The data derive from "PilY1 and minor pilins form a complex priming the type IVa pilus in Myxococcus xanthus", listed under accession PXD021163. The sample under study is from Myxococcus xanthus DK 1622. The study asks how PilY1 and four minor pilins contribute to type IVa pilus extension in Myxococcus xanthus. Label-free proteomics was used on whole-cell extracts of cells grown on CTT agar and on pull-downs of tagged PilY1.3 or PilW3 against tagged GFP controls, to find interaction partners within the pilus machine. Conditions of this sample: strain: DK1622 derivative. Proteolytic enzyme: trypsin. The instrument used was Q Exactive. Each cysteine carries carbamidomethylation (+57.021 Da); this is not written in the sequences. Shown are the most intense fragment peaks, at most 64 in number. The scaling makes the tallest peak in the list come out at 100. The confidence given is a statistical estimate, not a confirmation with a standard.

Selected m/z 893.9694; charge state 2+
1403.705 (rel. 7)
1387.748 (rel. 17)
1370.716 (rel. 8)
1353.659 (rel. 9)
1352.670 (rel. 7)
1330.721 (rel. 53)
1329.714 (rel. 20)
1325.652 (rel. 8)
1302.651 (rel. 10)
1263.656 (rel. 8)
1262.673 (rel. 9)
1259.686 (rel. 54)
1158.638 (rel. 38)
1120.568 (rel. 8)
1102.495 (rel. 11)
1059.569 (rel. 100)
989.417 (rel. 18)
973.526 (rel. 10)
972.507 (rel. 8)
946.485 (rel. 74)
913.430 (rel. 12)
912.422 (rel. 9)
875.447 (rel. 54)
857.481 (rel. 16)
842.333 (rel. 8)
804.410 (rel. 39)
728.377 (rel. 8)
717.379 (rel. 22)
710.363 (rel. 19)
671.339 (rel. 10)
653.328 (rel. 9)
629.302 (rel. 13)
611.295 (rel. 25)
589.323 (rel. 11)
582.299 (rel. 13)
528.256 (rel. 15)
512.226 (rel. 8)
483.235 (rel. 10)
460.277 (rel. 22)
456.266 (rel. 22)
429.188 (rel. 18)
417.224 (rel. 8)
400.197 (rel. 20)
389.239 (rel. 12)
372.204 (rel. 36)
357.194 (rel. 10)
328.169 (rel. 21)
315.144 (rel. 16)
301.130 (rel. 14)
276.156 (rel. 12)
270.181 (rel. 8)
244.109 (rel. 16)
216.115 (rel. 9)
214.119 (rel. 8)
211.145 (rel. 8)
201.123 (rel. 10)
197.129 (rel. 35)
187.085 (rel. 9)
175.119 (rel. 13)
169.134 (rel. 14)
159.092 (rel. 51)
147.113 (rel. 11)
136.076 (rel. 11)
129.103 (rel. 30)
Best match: VGGWQTVLAASGAEALEK
Assignment confidence: very strong, 99%
Chemical formula: C79H127N21O26; Theoretical neutral mass: 1785.9261 Da; Precursor error: -1.0 ppm; Cleavages seen: 14 of 17
Fragment annotation: 129.103 (a2+), 147.113 (y1+), 159.092 (imm. W), 201.123 (internal-TV), 214.119 (b3+), 216.115 (internal-GW-CO), 244.109 (internal-GW), 276.156 (y2+), 301.130 (internal-GGW), 315.144 (internal-WQ), 372.204 (a4+), 389.239 (y3+), 400.197 (b4+), 429.188 (internal-GGWQ), 460.277 (y4+), 528.256 (b5+), 589.323 (y5+), 611.295 (b6-H2O+), 629.302 (b6+), 710.363 (b7-H2O+), 717.379 (y7+), 728.377 (b7+), 804.410 (y8+), 875.447 (y9+), 946.485 (y10+), 1059.569 (y11+), 1158.638 (y12+), 1259.686 (y13+), 1370.716 (y14-NH3+), 1387.748 (y14+)